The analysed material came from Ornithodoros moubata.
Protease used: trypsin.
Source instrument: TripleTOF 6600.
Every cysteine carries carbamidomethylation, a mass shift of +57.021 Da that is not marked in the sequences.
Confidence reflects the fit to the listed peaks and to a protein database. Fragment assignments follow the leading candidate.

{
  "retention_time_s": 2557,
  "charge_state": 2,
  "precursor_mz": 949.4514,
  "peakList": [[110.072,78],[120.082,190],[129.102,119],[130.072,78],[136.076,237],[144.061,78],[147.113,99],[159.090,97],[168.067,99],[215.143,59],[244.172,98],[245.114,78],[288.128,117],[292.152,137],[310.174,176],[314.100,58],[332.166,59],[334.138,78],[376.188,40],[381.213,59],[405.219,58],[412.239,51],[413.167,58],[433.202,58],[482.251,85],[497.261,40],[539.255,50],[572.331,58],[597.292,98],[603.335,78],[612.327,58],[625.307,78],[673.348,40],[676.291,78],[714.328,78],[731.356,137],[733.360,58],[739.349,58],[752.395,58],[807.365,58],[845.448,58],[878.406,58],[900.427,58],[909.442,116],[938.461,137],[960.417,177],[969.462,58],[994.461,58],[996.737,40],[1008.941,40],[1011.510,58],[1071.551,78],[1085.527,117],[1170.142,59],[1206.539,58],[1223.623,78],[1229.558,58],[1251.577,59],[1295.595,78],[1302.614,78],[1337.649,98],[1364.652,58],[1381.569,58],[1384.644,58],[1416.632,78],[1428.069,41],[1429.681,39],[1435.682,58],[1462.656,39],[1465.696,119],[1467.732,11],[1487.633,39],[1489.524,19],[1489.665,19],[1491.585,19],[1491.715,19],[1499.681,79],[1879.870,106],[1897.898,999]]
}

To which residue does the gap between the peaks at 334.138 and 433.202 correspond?
For a gap of 99.064, the match is valine (V), with residue mass 99.068.

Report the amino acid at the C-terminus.
It is lysine (K).

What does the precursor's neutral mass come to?
The calculation (m/z − 1.00728) × 2 returns 1896.888 Da.

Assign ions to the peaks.
1897.898 parent | 136.076 imm(Y) | 120.082 imm(F) | 960.417 b8 | 310.174 y2 | 1465.696 y12 | 129.102 y1-H2O | 147.113 y1 | 597.292 y5 | 1337.649 y11 | 1499.681 b13-H2O | 676.291 b6 | 110.072 imm(H) | 334.138 b3 | 1416.632 b12 | 381.213 y3 | 433.202 b4 | 733.360 y12^2

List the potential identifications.
[+42.0106]-GSFVQDHFLLDDTAYK
Estimated probability: 99%

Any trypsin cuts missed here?
Missed sites: 0.

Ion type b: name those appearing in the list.
b3, b4, b6, b8 and b12.

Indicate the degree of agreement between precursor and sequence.
Taking 949.4520 as the calculated m/z, the error equals -0.6 ppm.